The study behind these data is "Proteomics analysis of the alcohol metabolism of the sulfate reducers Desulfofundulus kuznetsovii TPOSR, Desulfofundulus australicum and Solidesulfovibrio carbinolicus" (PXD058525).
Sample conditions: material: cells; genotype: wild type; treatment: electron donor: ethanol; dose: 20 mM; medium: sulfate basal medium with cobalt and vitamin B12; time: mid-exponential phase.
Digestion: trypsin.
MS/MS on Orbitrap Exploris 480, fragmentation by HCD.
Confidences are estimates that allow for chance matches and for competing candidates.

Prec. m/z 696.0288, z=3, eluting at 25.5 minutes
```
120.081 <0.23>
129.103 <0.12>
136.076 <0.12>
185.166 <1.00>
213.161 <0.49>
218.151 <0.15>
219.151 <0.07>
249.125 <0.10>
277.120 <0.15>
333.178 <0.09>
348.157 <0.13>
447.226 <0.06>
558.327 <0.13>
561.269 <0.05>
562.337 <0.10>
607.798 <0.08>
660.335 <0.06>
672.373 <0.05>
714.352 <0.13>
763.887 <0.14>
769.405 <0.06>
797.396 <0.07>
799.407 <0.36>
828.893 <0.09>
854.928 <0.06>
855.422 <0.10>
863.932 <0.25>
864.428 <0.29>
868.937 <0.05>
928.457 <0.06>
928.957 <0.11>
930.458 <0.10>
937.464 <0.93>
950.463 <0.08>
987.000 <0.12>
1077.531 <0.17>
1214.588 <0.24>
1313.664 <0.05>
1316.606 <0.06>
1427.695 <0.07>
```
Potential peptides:
  IVFEAVNVHFEENPKDAK (confidence 0.99)
Mods: none
Mass error: +5.5 ppm
Explained intensity: 89%
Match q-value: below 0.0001
Protein: DNA gyrase subunit B (gyrB, A0A4V0YQB4)
Protein positions: 354-371
Fragment assignments: 185.17 [a2], 937.46 [y16^2], 213.16 [b2], 799.41 [y14^2], 864.43 [y15^2+i], 863.93 [y15^2], 1214.59 [y10], 120.08 [immonium F], 1077.53 [y9], 277.12 [int(FE)], 218.15 [y2], 763.89 [y13^2], 348.16 [int(FEA)], 714.35 [y12^2], 558.33 [y5], 987.00 [y17^2], 129.10 [y1-18], 928.96 [y16-17^2], 249.13 [int(FE-28)], 930.46 [y8], 855.42 [y15-17^2], 333.18 [y3], 607.80 [y10^2], 1427.70 [y12], 447.23 [int(VFEA)], 854.93 [y15-18^2], 928.46 [y16-18^2], 868.94 [b15-17^2], 672.37 [y6], 1313.66 [y11]